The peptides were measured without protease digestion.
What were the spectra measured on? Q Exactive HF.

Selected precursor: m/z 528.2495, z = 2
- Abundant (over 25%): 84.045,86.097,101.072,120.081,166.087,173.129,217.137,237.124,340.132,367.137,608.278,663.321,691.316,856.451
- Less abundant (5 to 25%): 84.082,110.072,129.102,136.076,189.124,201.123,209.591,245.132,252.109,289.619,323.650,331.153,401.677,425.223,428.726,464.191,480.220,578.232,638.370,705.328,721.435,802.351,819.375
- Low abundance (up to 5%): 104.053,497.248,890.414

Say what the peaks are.
y1 +F 166.087, y2 +A 237.124, b5 578.232, b5(2+) 289.619, b6 +I 691.316, b7 +Q 819.375, b8 +A 890.414, b3-18 331.153, b7-17 802.351, b7-17(2+) 401.677, a6 663.321, int(HN) 252.109, int(HND) 367.137, int(PHND) 464.191, int(HNDI) 480.220, int(PHNDIQ) 705.328, imm(Q-17) 84.045, imm(L/I) 86.097, imm(Q) 101.072, imm(H) 110.072, imm(F) 120.081

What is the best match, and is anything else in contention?
NPHNDIQAF 99%

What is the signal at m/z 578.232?
The ion observed at m/z 578.232 is b5. It represents the first 5 residues (NPHND), charge 1+.

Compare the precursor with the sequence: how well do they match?
That is an error of +1.2 ppm, since the calculated m/z is 528.2489.

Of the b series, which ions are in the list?
b5, b6, b7 and b8.

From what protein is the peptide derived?
Chromodomain-helicase-DNA-binding protein 5 (CHD5, Q8TDI0), residues 1123 to 1131; it is shared, with other genes numbering 2.